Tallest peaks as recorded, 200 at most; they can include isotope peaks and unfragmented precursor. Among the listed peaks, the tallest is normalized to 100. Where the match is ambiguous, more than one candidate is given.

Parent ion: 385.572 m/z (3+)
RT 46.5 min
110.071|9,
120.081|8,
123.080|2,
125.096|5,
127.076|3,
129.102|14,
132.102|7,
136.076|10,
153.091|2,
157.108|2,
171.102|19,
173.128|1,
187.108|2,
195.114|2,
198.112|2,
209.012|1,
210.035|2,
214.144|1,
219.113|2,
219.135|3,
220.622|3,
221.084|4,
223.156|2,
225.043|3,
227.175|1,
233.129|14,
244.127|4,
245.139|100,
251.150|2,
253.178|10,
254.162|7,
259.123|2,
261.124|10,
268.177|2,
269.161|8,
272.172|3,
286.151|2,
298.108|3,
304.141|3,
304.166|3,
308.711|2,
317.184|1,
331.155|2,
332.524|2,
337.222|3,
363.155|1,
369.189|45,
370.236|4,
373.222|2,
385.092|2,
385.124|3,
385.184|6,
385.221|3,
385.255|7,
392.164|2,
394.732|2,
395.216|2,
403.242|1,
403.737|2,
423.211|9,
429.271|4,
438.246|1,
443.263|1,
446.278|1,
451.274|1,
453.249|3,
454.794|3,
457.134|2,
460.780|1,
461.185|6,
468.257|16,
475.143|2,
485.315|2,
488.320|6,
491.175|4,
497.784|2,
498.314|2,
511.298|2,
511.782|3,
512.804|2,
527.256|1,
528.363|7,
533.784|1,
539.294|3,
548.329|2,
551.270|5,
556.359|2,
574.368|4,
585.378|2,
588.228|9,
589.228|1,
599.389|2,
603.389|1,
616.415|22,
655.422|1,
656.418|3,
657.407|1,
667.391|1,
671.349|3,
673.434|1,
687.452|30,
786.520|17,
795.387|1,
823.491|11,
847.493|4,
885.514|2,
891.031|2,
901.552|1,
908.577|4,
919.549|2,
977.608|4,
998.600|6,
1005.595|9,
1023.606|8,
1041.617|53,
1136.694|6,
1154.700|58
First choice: RPDVAKRLSL (high)
Modified residues: none
Chemical formula: C50H91N17O14
Backbone bonds with an ion: 9 of 9
Protein match: Breast cancer anti-estrogen resistance protein 3 (BCAR3, O75815)
Protein positions: 282-291
Protein's organism: Homo sapiens
Residues whose order the peaks leave open: none
Peak labels: y1 132.102 | y2 219.135 | b2 254.162 | y5^2+ 308.711 | b3 369.189 | b7-H2O^2+ 403.242 | b7-NH3^2+ 403.737 | y8^2+ 451.274 | b4 468.257 | y4 488.320 | a5 511.298 | b5 539.294 | y5-NH3 599.389 | y5 616.415 | b6 667.391 | y6 687.452 | y7 786.520 | b7 823.491 | y8 901.552 | b8-NH3 919.549 | y9 998.600 | b9-H2O 1005.595 | b9 1023.606 | prec 1154.700

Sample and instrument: The sample originates from Homo sapiens. Conditions of this sample: material: primary tumor tissue (large intestine); clinical group: colorectal adenocarcinoma; extract: HLA class I peptides (W6/32 immunoprecipitation). Measurement was carried out with no protease digestion. The spectra were recorded on Orbitrap Ascend.